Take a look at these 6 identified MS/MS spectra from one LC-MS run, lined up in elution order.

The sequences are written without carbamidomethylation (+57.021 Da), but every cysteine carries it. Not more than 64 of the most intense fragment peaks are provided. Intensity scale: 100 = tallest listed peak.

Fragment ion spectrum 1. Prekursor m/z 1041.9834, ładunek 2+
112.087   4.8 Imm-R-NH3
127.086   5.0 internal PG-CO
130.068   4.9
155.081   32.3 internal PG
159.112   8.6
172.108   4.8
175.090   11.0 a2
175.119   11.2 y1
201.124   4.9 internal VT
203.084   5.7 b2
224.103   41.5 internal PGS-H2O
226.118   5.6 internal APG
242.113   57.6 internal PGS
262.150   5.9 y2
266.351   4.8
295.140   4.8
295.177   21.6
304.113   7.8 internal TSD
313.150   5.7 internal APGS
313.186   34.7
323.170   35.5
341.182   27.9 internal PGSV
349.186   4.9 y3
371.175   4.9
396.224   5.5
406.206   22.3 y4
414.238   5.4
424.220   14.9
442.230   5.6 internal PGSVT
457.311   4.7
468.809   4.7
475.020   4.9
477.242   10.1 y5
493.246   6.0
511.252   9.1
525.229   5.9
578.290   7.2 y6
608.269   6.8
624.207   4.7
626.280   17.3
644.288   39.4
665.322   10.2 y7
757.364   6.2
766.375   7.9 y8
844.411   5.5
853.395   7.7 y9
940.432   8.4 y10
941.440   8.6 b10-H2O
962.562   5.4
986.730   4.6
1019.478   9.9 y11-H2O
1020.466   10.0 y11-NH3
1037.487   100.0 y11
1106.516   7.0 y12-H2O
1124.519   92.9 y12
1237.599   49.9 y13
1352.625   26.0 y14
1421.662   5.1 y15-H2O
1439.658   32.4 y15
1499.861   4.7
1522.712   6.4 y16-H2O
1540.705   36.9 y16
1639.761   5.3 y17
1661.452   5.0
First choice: MAPGSVTSDISPSSTSTAGSSR [0.99]

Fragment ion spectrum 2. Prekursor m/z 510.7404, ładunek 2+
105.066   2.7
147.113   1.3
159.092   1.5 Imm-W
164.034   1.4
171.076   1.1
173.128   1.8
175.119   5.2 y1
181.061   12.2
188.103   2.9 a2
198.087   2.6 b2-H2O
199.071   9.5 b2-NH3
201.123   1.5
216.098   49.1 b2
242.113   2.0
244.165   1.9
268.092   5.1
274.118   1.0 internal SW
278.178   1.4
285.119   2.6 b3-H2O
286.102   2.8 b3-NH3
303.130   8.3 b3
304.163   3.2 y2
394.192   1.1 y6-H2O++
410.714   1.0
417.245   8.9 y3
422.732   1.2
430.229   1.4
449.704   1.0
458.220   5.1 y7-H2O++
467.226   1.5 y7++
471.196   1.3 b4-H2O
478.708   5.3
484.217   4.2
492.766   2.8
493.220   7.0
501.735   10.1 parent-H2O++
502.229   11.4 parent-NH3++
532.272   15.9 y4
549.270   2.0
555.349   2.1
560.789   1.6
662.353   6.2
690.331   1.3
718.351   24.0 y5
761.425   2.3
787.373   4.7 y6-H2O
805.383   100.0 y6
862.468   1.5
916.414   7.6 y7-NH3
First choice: SQSWDLER [0.99]

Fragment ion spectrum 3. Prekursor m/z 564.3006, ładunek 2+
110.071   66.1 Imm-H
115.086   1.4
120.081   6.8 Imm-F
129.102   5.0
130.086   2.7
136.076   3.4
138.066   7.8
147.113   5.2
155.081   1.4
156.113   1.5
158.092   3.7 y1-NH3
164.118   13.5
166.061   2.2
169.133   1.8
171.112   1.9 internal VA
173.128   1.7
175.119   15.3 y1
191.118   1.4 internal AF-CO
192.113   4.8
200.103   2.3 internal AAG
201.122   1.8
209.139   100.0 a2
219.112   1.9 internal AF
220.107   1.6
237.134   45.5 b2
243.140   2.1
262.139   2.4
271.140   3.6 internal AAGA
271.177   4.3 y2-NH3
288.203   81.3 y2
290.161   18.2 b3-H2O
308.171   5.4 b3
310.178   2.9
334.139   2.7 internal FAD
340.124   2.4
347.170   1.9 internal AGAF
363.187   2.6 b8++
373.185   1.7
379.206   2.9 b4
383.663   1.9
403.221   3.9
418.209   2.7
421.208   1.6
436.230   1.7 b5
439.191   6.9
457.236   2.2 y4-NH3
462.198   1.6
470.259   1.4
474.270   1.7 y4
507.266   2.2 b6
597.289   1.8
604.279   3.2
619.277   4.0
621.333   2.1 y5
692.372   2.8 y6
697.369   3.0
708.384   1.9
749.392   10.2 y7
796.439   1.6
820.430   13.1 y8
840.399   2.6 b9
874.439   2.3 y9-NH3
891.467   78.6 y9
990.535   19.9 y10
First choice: HVAAGAFADLR [0.99]

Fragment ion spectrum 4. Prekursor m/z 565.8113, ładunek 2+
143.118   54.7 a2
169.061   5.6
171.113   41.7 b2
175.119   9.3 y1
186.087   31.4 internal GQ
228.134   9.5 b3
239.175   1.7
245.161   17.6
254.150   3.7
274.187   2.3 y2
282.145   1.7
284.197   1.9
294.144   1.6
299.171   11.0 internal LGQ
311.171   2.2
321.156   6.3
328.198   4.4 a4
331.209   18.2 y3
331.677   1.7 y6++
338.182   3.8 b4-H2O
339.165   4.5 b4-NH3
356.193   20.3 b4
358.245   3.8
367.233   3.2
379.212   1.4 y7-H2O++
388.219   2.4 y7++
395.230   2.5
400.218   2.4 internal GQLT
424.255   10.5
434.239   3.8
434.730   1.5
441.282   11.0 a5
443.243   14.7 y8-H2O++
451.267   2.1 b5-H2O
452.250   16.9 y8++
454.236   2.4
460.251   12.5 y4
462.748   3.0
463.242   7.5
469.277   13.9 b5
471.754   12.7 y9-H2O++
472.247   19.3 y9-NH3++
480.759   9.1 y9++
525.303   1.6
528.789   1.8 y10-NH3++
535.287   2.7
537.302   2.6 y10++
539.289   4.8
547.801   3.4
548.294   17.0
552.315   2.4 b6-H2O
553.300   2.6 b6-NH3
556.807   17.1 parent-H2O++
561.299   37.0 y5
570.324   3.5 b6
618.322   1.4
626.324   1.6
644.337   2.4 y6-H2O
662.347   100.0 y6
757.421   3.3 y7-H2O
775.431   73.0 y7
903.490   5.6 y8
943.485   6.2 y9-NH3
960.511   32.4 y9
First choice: GLGQLTTEGVR [0.99]

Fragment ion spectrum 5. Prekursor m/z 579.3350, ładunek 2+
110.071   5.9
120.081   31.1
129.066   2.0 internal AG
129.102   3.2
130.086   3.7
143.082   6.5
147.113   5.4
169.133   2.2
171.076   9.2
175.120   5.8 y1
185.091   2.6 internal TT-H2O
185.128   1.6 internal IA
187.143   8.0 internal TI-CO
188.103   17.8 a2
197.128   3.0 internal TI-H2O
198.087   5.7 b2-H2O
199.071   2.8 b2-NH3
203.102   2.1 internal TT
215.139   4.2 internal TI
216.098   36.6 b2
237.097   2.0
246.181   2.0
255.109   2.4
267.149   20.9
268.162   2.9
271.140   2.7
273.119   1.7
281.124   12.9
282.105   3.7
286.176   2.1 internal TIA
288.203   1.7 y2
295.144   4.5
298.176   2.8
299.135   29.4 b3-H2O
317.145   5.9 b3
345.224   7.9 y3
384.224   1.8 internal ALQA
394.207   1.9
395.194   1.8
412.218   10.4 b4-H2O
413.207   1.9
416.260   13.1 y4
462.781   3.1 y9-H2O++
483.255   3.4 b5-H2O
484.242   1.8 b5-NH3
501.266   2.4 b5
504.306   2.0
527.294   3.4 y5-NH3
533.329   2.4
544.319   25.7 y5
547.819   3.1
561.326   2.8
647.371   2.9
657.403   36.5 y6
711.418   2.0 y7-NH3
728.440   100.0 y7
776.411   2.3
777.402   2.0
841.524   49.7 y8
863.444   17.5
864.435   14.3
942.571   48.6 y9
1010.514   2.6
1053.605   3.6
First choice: NTTIALQAGLR [0.99]

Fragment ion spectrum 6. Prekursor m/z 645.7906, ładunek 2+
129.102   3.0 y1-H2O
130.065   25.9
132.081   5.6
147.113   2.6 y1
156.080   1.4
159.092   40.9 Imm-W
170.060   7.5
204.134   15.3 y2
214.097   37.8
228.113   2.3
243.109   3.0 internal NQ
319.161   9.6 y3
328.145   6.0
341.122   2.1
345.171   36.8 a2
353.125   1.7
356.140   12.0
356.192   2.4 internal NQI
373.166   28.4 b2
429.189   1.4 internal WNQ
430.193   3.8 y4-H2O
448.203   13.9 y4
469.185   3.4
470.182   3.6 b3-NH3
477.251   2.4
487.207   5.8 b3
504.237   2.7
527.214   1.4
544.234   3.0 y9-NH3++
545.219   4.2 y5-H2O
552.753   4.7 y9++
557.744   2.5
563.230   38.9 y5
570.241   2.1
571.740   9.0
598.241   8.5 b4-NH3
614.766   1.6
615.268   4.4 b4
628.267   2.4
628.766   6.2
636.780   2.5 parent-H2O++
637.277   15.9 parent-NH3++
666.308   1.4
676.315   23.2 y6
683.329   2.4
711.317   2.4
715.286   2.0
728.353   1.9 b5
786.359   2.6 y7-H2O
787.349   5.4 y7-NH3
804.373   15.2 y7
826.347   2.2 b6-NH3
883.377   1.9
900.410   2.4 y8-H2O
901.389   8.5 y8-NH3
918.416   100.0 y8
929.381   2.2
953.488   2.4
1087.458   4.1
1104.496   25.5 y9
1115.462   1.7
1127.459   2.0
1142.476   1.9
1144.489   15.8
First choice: WWNQIDEDGK [0.99]

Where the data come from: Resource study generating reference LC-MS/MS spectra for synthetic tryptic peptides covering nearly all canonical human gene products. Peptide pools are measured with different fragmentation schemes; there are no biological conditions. Sample details: run type: standard. Ions fragmented via HCD. Source: synthetic peptides.